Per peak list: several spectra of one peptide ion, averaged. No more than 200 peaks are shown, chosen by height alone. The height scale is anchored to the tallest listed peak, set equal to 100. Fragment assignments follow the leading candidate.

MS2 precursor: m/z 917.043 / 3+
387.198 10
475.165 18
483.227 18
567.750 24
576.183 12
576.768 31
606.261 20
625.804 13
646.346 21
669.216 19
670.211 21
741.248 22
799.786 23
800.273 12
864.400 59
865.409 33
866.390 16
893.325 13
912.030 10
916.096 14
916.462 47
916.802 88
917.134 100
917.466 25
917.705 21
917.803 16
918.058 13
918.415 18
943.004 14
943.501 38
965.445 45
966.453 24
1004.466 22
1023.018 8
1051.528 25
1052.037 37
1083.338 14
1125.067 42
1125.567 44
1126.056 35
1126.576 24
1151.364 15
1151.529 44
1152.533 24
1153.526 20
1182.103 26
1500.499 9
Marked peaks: 864.400 -> y7, 965.445 -> y8, 483.227 -> y8(2+), 1151.529 -> y9, 625.804 -> y10(2+), 475.165 -> b3, 567.750 -> y9-17(2+), 1151.364 -> b9-18, 387.198 -> internal VWT, 865.409 -> y7 13C, 966.453 -> y8 13C, 1152.533 -> y9 13C, 1153.526 -> y9 13C2
Likeliest peptide: QC[+57.0215]WC[+57.0215]GEC[+57.0215]TSWSGVWTC[+57.0215]DDLLTK, low

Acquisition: The sample material stems from Zea mays. Frag. method: CID.